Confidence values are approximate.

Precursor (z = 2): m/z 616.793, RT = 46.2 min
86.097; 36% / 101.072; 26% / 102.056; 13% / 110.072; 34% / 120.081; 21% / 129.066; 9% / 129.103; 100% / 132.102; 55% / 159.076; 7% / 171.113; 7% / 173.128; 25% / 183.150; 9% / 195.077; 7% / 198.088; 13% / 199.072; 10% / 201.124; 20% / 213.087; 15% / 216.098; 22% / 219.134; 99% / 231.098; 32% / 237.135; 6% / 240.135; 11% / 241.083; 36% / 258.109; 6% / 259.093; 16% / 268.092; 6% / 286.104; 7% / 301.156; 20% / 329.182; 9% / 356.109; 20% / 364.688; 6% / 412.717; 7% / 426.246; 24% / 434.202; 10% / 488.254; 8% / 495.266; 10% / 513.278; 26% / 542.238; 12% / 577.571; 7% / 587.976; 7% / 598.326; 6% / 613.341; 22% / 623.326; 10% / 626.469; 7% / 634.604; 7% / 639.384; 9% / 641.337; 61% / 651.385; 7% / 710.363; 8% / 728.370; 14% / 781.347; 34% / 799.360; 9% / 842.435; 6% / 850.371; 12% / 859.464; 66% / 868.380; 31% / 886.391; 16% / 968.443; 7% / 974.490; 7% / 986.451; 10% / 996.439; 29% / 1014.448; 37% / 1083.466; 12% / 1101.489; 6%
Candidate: EEDPRTASQSL
Confidence: firm
Lower-ranked matches: none
Modified residues: none; Formula: C49H81N15O22; Theoretical neutral mass: 1231.5681 Da; Intensity explained: 65%; Bond coverage: 6 of 10; Source protein: DNA-binding protein SATB2 (SATB2, Q9UPW6); Location: 401-411; Measured neutral mass: 1231.571 Da
Explained peaks:
* 86.097 = immonium L/I
* 101.072 = immonium Q
* 102.056 = a1
* 132.102 = y1
* 159.076 = internal AS
* 198.088 = internal SQ-18
* 201.124 = y2-18
* 213.087 = internal DP
* 216.098 = internal SQ
* 219.134 = y2
* 231.098 = a2
* 241.083 = b2-18
* 259.093 = b2
* 329.182 = y3-18
* 356.109 = b3-18
* 426.246 = internal PRTA
* 513.278 = internal PRTAS
* 542.238 = b10-18^2+
* 641.337 = internal PRTASQ
* 781.347 = b7-18
* 799.360 = b7
* 842.435 = y8-17
* 859.464 = y8
* 868.380 = b8-18
* 886.391 = b8
* 974.490 = y9
* 986.451 = a9
* 996.439 = b9-18
* 1014.448 = b9
* 1083.466 = b10-18
* 1101.489 = b10

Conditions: The sample under study is from Homo sapiens. Sample details: strain: HAP1; material: cultured cells; extract: HLA class I immunopeptides (W6/32 immunoprecipitation). Sample preparation did not include digestion with a protease. Mass spectrometer Q Exactive HF, fragmentation HCD.